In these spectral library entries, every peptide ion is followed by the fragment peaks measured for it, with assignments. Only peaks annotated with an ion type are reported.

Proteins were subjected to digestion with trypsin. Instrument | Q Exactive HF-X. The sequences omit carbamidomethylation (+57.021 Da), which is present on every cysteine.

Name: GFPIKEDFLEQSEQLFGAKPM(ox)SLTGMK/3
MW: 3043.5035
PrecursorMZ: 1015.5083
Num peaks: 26
101.071 10 immonium Q
102.055 7 immonium E
120.081 36 immonium F
129.102 100 y1-H2O
130.086 11 y1-NH3
147.113 18 y1
177.102 14 a2
205.097 6 b2
302.150 19 b3
335.174 6 y3
339.239 10 int(PIK)
436.222 7 y4
642.329 7 y12^2
816.428 25 y8-CH4SO
880.427 28 y8
947.479 23 y25^3
994.178 8 prec-CH4SO^3
1008.521 7 y9
1072.582 10 y11-CH4SO
1129.563 5 y20^2
1136.583 17 y11
1176.598 6 b10
1187.067 6 y21^2
1251.600 13 y22^2
1283.650 25 y12
1315.647 13 y23^2
Confidence: confident

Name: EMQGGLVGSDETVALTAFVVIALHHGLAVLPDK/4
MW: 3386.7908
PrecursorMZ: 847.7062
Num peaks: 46
101.071 25 immonium Q
120.081 19 immonium F
129.102 23 y1-H2O
147.113 13 y1
185.092 12 int(PD-CO)
213.087 12 int(PD)
228.134 13 int(GGL)
233.095 13 a2
243.079 14 b2-H2O
245.075 8 int(DE)
260.106 9 int(MQ)
262.139 10 y2
320.160 11 int(TAF)
341.184 8 y3-H2O
359.192 100 y3
371.139 12 b3-H2O
419.230 8 int(TAFV)
428.160 9 b4-H2O
472.277 34 y4
485.181 40 b5-H2O
598.264 20 b6-H2O
616.277 15 b6
642.382 8 y6
692.409 12 y13^2
697.334 13 b7-H2O
715.344 25 b7
741.942 19 y14^2
791.475 18 y15^2
812.489 16 y8
865.010 16 y16^2
865.513 26 y16^2 isotope
900.530 26 y17^2
949.548 21 y9
951.052 48 y18^2
1007.591 24 y19^2
1034.609 13 y20-NH3^2
1043.117 48 y20^2
1086.606 29 y10
1092.646 11 y21^2
1186.505 22 b12-H2O
1199.688 18 y11
1204.507 8 b12
1270.727 22 y12
1383.810 16 y13
1482.868 12 y14
1729.025 9 y16
Confidence: confident

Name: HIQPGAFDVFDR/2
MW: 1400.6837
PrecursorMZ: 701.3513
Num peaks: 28
101.071 4 immonium Q
110.071 81 immonium H
120.081 21 immonium F
158.092 3 y1-NH3
175.119 40 y1
187.108 4 int(DV-CO)
215.102 3 int(DV)
223.155 100 a2
226.118 5 int(QP)
242.149 3 int(IQ)
251.150 57 b2
290.145 4 y2
361.198 94 b3-H2O
379.208 10 b3
437.214 4 y3
488.213 4 int(PGAFD)
512.248 3 y9^2
536.282 29 y4
567.272 8 y10-H2O^2
651.308 6 y5
798.377 7 y6
926.435 17 y8
1006.465 4 y9-NH3
1023.488 95 y9
1133.536 13 y10-H2O
1134.525 38 y10-NH3
1151.547 30 y10
1264.632 13 y11
Confidence: confident

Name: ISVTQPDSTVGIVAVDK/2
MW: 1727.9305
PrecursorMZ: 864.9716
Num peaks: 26
101.071 3 immonium Q
101.108 2 immonium K
129.102 100 y1-H2O
130.086 7 y1-NH3
147.112 13 y1
173.128 3 a2
183.113 3 b2-H2O
201.123 7 b2
240.134 2 int(TVG-H2O)
258.144 9 int(TVG)
262.139 3 y2
270.144 3 int(SVT-H2O)
282.181 7 b3-H2O
288.155 2 int(SVT)
383.228 4 b4-H2O
401.239 3 b4
416.213 2 int(SVTQ)
432.245 3 y4
511.287 2 b5-H2O
531.313 4 y5
655.850 2 y13-H2O^2
701.417 5 y7
800.485 2 y8
988.563 3 y10
1200.645 29 y12
1311.674 2 y13-NH3
Confidence: confident